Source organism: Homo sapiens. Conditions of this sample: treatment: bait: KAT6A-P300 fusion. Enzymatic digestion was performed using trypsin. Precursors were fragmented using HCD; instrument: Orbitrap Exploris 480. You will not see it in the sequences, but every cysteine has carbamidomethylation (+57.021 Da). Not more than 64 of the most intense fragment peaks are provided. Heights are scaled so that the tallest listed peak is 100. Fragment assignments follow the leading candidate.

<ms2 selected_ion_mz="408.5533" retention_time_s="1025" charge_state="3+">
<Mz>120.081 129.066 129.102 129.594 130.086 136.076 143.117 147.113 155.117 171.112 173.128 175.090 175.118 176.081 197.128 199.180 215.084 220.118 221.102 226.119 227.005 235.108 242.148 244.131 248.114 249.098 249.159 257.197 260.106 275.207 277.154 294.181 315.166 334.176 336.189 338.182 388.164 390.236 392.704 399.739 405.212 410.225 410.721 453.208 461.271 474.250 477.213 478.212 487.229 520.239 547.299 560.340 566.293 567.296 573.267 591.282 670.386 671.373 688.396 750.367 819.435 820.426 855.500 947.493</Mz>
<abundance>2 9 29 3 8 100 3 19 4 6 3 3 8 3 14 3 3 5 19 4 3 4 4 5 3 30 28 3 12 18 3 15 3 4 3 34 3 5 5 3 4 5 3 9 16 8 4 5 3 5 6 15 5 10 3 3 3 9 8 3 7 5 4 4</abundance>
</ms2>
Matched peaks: y1+ (147.113); y2+ (275.207); y3+ (390.236); y4+ (461.271); y5+ (560.340); y6+ (688.396); y7+ (819.435); y7++ (410.225); y9+ (947.493); y9++ (474.250); b2+ (277.154); b3+ (334.176); b4+ (405.212); y1-H2O+ (129.102); y1-NH3+ (130.086); y2-H2O+ (257.197); y2-NH3++ (129.594); y6-H2O+ (670.386); y6-NH3+ (671.373); y6-NH3++ (336.189); a2+ (249.159); internal GA (129.066); internal LG-CO (143.117); internal LG (171.112); internal LGA (242.148); internal DK (244.131); internal MQ (260.106); internal ADK (315.166); internal GAMQ (388.164); imm Y (136.076)
Proposed peptides:
#1 YLGAMQVADKK [very high]
Mods: none | Monoisotopic mass: 1222.6380 Da | From protein: Beta-catenin-like protein 1 (CTNNBL1, Q8WYA6) | Residues: 448-458 | Taxon: Homo sapiens | Precursor neutral mass: 1222.638 Da | Order taken from the database: Y1-L2